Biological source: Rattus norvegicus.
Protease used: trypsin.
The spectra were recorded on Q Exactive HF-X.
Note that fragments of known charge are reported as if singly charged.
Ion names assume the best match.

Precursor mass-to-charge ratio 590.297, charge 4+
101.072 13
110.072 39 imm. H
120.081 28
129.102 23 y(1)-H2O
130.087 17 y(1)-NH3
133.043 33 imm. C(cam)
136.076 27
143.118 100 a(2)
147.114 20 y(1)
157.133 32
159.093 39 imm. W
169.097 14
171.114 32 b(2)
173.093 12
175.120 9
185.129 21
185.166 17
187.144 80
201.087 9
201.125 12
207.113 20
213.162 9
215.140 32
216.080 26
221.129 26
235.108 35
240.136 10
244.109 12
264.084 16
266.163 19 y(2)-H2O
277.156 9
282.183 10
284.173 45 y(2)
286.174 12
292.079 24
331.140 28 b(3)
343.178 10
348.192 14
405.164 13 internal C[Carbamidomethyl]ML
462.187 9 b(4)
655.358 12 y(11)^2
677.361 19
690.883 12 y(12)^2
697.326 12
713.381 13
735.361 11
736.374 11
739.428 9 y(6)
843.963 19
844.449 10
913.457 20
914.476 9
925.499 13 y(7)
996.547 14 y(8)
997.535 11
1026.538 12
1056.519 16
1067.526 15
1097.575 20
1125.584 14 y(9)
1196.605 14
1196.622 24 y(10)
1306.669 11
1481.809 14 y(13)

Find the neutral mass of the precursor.
2357.159 Da, calculated as (m/z − 1.00728) × 4.

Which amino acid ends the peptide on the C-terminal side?
Lysine, i.e. K.

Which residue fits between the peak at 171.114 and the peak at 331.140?
They sit 160.026 apart, and that matches cysteine (C) with carbamidomethylation (residue mass 160.031).

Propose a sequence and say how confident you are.
1. AVC[Carbamidomethyl]MLSNTTAIAEAWARLDHK (very strong)